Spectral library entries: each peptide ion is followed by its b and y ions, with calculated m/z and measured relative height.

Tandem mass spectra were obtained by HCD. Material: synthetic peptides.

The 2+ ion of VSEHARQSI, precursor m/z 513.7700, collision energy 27
110.071	6	H immonium
187.108	14	b2
219.134	6	y2
356.198	64	y6^2+
404.707	11	b7^2+
420.720	28	y7^2+
448.223	33	b8^2+
453.209	8	b4
464.236	100	y8^2+
503.294	14	y4
524.246	6	b5
574.331	36	y5
680.347	6	b6
711.390	33	y6
808.406	6	b7
840.432	22	y7
927.464	19	y8

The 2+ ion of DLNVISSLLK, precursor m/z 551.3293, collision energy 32
147.113	8	y1
229.118	38	b2
260.197	11	y2
343.161	53	b3
442.230	14	b4
460.313	10	y4
547.345	47	y5
660.429	100	y6
759.497	32	y7
873.540	56	y8

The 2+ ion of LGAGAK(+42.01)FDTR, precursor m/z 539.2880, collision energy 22
171.113	28	b2
175.119	5	y1
242.150	24	b3
276.167	21	y2
299.171	13	b4
354.687	2	y5^2+
370.208	24	b5
390.206	5	y6^2+
391.194	17	y3
418.717	19	y7^2+
454.235	100	y8^2+
482.746	54	y9^2+
538.262	61	y4
540.314	28	b6
687.382	7	b7
708.367	52	y5
779.405	24	y6
802.409	15	b8
836.426	60	y7
903.457	1	b9
907.463	20	y8
964.485	30	y9

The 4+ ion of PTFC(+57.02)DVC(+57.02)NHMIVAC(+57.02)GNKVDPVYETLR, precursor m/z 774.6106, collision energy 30
175.119	9	y1
199.108	25	b2
346.176	3	b3
389.251	6	y3
439.243	7	y7^2+
506.207	2	b4
518.293	4	y4
566.221	21	b9^2+
610.338	4	y10^2+
621.234	8	b5
631.741	15	b10^2+
667.359	1	y11^2+
681.357	14	y5
688.283	12	b11^2+
701.356	1	y18^3+
701.979	4	b18^3+
720.302	1	b6
737.817	9	b12^2+
740.322	10	b19^3+
773.336	5	b13^2+
775.885	6	y13^2+
780.425	6	y6
811.404	11	y14^2+
825.736	4	y21^3+
860.938	16	y15^2+
864.079	5	y22^3+
877.478	100	y7
917.480	19	y16^2+
966.445	16	y24^3+
983.000	10	y17^2+
992.505	45	y8
1000.127	8	y25^3+
1051.530	5	y18^2+
1091.573	22	y9
1108.551	3	y19^2+
1188.567	2	y20^2+
1219.668	2	y10

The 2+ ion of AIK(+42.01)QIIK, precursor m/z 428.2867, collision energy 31
147.113	23	y1
185.128	11	b2
242.150	4	b4^2+
260.197	11	y2
336.226	5	y5^2+
355.234	12	b3
373.281	12	y3
392.768	13	y6^2+
483.293	7	b4
501.340	13	y4
596.377	4	b5
671.445	100	y5
784.529	8	y6

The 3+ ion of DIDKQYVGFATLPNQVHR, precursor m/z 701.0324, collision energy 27
175.119	6	y1
229.118	4	b2
312.178	4	y2
344.145	2	b3
375.704	34	y6^2+
411.246	2	y3
432.246	6	y7^2+
460.230	3	b8^2+
472.240	1	b4
482.770	4	y8^2+
518.288	2	y9^2+
533.764	8	b9^2+
539.305	2	y4
569.282	7	b10^2+
600.299	4	b5
619.806	8	b11^2+
653.348	6	y5
669.867	1	y12^2+
750.401	100	y6
751.399	31	y13^2+
763.362	4	b6
815.428	2	y14^2+
862.430	9	b7
863.485	7	y7
879.476	1	y15^2+
919.452	10	b8
936.989	2	y16^2+
964.532	10	y8
1035.569	4	y9
1066.520	5	b9
1137.557	3	b10
1238.605	7	b11
1351.689	3	b12

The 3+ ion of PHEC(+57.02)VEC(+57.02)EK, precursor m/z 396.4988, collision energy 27
147.113	27	y1
235.119	67	b2
262.600	32	b4^2+
276.155	19	y2
364.162	23	b3
436.186	62	y3
524.192	99	b4
565.229	100	y4
623.261	19	b5
664.297	17	y5

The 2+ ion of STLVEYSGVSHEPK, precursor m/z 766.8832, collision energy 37
147.113	16	y1
189.087	68	b2
244.166	74	y2
302.171	84	b3
373.208	6	y3
401.239	29	b4
502.246	6	y9^2+
530.282	6	b5
616.301	6	y11^2+
696.367	10	y6
753.389	42	y7
840.421	87	y8
1003.484	90	y9
1132.527	100	y10
1231.595	45	y11
1344.679	10	y12

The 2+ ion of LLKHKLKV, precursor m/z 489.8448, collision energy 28
227.175	29	b2
246.181	29	y2
359.265	12	y3
376.761	67	y6^2+
431.305	100	b7^2+
433.303	40	y7^2+
487.360	17	y4
620.424	12	b5
624.419	71	y5
733.508	21	b6
752.514	87	y6
865.598	12	y7

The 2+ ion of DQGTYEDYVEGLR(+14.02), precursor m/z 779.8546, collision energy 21
189.135	21	y1
244.093	73	b2
301.114	21	b3
302.219	4	y2
359.240	31	y3
402.162	55	b4
488.283	42	y4
565.225	19	b5
579.277	2	y9^2+
587.351	29	y5
629.801	4	y10^2+
658.312	24	y11^2+
694.268	20	b6
722.341	8	y12^2+
750.414	24	y6
809.295	12	b7
865.441	58	y7
972.358	11	b8
994.484	80	y8
1071.427	14	b9
1157.547	99	y9
1200.469	13	b10
1258.595	24	y10
1315.616	100	y11
1370.575	8	b12

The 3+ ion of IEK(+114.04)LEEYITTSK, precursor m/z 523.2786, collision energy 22
147.113	4	y1
218.624	3	y4^2+
234.145	8	y2
243.134	31	b2
275.166	15	y5^2+
299.682	4	b4^2+
335.193	15	y3
356.697	30	y6^2+
364.203	21	b5^2+
421.219	3	y7^2+
428.724	26	b6^2+
436.240	100	y4
485.272	18	b3
485.740	3	y8^2+
510.256	30	b7^2+
549.324	82	y5
566.798	8	b8^2+
598.356	12	b4
617.322	3	b9^2+
663.351	57	y10^2+
712.388	66	y6
727.398	33	b5
727.872	35	y11^2+
841.430	41	y7
856.441	35	b6
970.473	11	y8
1019.504	42	b7
1083.557	3	y9

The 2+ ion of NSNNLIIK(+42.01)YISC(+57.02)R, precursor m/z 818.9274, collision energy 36
175.119	13	y1
202.082	20	b2
316.125	13	b3
335.150	6	y2
422.182	26	y3
430.168	15	b4
535.266	17	y4
543.252	19	b5
656.336	3	b6
698.329	39	y5
868.435	53	y6
981.519	100	y7
1094.603	75	y8
1207.687	16	y9
1321.730	13	y10
1435.773	4	y11

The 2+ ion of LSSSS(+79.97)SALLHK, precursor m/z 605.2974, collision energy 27
147.113	21	y1
201.123	42	b2
284.172	48	y2
397.256	20	y3
505.239	100	y9^2+
548.755	86	y10^2+
581.377	13	y5
668.409	18	y6
835.407	13	y7
922.439	17	y8
1009.471	67	y9
1063.482	13	b10
1096.503	27	y10